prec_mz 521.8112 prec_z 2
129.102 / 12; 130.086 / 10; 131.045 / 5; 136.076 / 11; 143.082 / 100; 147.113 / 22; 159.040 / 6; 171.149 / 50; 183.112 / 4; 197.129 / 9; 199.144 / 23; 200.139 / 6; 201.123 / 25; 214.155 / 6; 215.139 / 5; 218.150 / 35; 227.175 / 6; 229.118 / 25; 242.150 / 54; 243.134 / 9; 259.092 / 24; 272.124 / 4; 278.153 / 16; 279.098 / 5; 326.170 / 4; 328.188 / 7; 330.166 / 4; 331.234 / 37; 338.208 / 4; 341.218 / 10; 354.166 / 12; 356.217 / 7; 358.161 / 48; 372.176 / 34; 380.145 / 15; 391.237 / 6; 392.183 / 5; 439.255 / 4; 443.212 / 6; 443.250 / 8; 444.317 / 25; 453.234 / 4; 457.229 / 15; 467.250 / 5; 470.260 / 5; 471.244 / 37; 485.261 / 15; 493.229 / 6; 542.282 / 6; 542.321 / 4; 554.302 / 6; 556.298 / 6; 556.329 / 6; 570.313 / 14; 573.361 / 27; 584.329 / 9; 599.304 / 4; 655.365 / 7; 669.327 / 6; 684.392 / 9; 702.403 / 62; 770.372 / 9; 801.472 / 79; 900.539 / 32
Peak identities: 147.113 [y1 +K] | 218.150 [y2 +A] | 331.234 [y3 +L] | 444.317 [y4 +L] | 573.361 [y5 +E] | 702.403 [y6 +E] | 801.472 [y7 +V] | 900.539 [y8 +V] | 143.082 [b1 +[Carbamyl]-V] | 242.150 [b2 +V] | 341.218 [b3 +V] | 470.260 [b4 +E] | 599.304 [b5 +E] | 129.102 [y1-H2O] | 130.086 [y1-NH3] | 200.139 [y2-H2O] | 201.123 [y2-NH3] | 556.329 [y5-NH3] | 684.392 [y6-H2O] | 214.155 [a2] | 171.149 [int. VV-CO] | 199.144 [int. VV] | 215.139 [int. EL-CO] | 227.175 [int. LL] | 229.118 [int. VE] | 243.134 [int. EL] | 259.092 [int. EE] | 328.188 [int. VVE] | 338.208 [int. ELL-H2O] | 354.166 [int. EEL-H2O] | 356.217 [int. ELL] | 358.161 [int. VEE] | 372.176 [int. EEL] | 457.229 [int. VVEE] | 471.244 [int. VEEL] | 485.261 [int. EELL]
Candidate peptides:
#1 [Carbamyl]-VVVEELLAK, high, 99%
Mods: carbamylation on the N-terminus
Precursor mass error: +0.8 ppm
Intensity explained: 82%
Backbone bonds with an ion: 8 of 8
Order taken from the database: none

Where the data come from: organism=Homo sapiens. Sample conditions: clinical group: histologically normal; time: adult; material: monocytes; extract: basic reversed-phase peptide fractionation; method: basic reversed-phase fractionation, LTQ Orbitrap Elite; fraction: 13. Protein cleavage by trypsin. Fragmentation used: HCD.